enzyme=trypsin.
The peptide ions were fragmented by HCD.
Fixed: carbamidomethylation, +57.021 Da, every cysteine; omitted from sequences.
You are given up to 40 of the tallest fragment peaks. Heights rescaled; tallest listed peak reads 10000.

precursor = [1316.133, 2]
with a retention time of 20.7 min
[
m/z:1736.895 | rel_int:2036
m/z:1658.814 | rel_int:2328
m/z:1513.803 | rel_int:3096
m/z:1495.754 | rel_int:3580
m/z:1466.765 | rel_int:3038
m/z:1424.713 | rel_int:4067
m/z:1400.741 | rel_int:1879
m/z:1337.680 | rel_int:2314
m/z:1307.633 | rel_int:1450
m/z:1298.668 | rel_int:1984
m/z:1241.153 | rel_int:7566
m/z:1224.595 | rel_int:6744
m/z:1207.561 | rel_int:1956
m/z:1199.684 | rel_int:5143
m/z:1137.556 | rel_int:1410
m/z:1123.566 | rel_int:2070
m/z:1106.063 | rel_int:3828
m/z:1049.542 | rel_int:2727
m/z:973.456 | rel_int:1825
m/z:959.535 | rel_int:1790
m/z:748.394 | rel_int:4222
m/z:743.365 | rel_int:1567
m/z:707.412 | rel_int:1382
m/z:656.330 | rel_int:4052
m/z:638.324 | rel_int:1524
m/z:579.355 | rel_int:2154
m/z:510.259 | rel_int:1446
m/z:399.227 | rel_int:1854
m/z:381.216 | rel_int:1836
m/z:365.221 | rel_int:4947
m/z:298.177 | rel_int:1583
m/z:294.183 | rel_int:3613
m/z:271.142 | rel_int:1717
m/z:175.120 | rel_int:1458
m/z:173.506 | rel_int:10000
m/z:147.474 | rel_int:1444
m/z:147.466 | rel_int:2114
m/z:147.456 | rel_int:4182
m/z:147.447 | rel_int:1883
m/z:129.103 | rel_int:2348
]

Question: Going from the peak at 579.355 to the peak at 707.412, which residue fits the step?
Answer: Gap 128.057: glutamine (Q), residue mass 128.059.

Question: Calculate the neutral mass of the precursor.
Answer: The neutral mass is 2630.251 Da, from (m/z − 1.00728) × 2.

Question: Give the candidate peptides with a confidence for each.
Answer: SPLTEQSTEYASISNNSDQTIAFK
Posterior probability: 0.99

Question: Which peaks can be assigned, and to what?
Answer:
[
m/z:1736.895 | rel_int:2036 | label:unassigned
m/z:1658.814 | rel_int:2328 | label:y15
m/z:1513.803 | rel_int:3096 | label:unassigned
m/z:1495.754 | rel_int:3580 | label:y14
m/z:1466.765 | rel_int:3038 | label:unassigned
m/z:1424.713 | rel_int:4067 | label:y13
m/z:1400.741 | rel_int:1879 | label:unassigned
m/z:1337.680 | rel_int:2314 | label:y12
m/z:1307.633 | rel_int:1450 | label:unassigned
m/z:1298.668 | rel_int:1984 | label:unassigned
m/z:1241.153 | rel_int:7566 | label:unassigned
m/z:1224.595 | rel_int:6744 | label:y11
m/z:1207.561 | rel_int:1956 | label:b11
m/z:1199.684 | rel_int:5143 | label:unassigned
m/z:1137.556 | rel_int:1410 | label:y10
m/z:1123.566 | rel_int:2070 | label:unassigned
m/z:1106.063 | rel_int:3828 | label:unassigned
m/z:1049.542 | rel_int:2727 | label:unassigned
m/z:973.456 | rel_int:1825 | label:b9
m/z:959.535 | rel_int:1790 | label:unassigned
m/z:748.394 | rel_int:4222 | label:unassigned
m/z:743.365 | rel_int:1567 | label:b7
m/z:707.412 | rel_int:1382 | label:y6
m/z:656.330 | rel_int:4052 | label:b6
m/z:638.324 | rel_int:1524 | label:b6-H2O
m/z:579.355 | rel_int:2154 | label:y5
m/z:510.259 | rel_int:1446 | label:b5-H2O
m/z:399.227 | rel_int:1854 | label:b4
m/z:381.216 | rel_int:1836 | label:b4-H2O
m/z:365.221 | rel_int:4947 | label:y3
m/z:298.177 | rel_int:1583 | label:b3
m/z:294.183 | rel_int:3613 | label:y2
m/z:271.142 | rel_int:1717 | label:unassigned
m/z:175.120 | rel_int:1458 | label:unassigned
m/z:173.506 | rel_int:10000 | label:unassigned
m/z:147.474 | rel_int:1444 | label:unassigned
m/z:147.466 | rel_int:2114 | label:unassigned
m/z:147.456 | rel_int:4182 | label:unassigned
m/z:147.447 | rel_int:1883 | label:unassigned
m/z:129.103 | rel_int:2348 | label:y1-H2O
]

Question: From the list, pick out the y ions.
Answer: y2, y3, y5, y6, y10, y11, y12, y13, y14 and y15.